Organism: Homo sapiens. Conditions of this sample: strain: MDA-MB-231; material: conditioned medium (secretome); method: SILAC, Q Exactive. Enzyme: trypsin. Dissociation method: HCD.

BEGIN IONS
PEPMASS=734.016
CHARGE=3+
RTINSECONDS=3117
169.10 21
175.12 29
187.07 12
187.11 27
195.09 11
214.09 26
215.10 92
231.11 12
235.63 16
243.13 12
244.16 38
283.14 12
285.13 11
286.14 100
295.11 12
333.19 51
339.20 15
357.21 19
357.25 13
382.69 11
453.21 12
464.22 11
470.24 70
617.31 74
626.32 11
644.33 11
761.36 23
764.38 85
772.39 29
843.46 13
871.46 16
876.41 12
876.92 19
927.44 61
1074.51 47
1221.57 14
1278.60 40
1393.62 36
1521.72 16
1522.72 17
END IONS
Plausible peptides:
1. VDAVFM[+15.9949]KDGFFYFFHGTR	confident
Mods: oxidation on M6 | Molecular formula: C106H142N24O26S | Cleavages seen: 13 of 17 | Protein: Interstitial collagenase (MMP1, P03956) | Location: 426-443 | Neutral mass: 2199.026 Da | Residues the ladder does not order: V1-D2, V4-M6, G16-T17
Explained peaks: 175.12 y1, 187.07 int. DA, 187.11 a2, 195.09 int. HG, 215.10 b2, 235.63 y4^2+, 285.13 int. FH, 286.14 b3, 295.11 int. FM[+15.9949], 333.19 y3, 382.69 y6^2+, 453.21 y4-NH3, 464.22 y7^2+, 470.24 y4, 617.31 y5, 761.36 y12^2+, 764.38 y6, 927.44 y7, 1074.51 y8, 1221.57 y9, 1278.60 y10, 1393.62 y11, 1521.72 y12, 1522.72 y12 iso1